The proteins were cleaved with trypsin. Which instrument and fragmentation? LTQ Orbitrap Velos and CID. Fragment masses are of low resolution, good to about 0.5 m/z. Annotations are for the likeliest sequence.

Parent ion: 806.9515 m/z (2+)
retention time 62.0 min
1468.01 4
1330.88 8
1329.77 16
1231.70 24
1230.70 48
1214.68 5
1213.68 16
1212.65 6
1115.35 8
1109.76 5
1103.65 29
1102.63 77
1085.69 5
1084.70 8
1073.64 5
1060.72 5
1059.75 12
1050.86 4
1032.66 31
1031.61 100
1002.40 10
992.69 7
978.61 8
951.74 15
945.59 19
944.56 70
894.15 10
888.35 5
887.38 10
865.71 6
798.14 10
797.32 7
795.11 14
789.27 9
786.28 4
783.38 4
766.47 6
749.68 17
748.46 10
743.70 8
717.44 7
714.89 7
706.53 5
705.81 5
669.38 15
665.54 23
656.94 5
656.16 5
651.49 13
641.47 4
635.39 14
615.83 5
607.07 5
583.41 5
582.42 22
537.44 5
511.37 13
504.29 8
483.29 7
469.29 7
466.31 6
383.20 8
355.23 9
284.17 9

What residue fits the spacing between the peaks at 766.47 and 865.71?
The interval measures 99.24 and matches valine (V), residue mass 99.07.

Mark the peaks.
1031.61 -> y9, 1102.63 -> y10, 944.56 -> y8, 1230.70 -> y11, 1032.66 -> y9 isotope, 1103.65 -> y10 isotope, 1231.70 -> y11 isotope, 665.54 -> y12 2+, 582.42 -> b6, 945.59 -> y8 isotope, 1213.68 -> y11-NH3, 1329.77 -> y12, 669.38 -> b7, 635.39 -> y5, 651.49 -> b7-H2O, 511.37 -> b5, 798.14 -> precursor-H2O 2+, 748.46 -> y6, 355.23 -> a4, 284.17 -> b3, 1084.70 -> y10-H2O, 383.20 -> b4, 1330.88 -> y12 isotope, 504.29 -> y4, 978.61 -> b10, 714.89 -> y13 2+, 483.29 -> a5, 1212.65 -> y11-H2O, 766.47 -> b8, 865.71 -> b9, 1214.68 -> y11-NH3 isotope, 1109.76 -> b11, 615.83 -> y11 2+, 583.41 -> b6 isotope, 641.47 -> a7

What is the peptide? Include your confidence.
IAVVQASPVIMDLEK
Confidence in the match: 99%
Other contenders: -

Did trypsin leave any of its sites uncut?
None.

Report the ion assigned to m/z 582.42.
Assignment for m/z 582.42: b6, i.e. the first 6 residues (IAVVQA), charge 1+.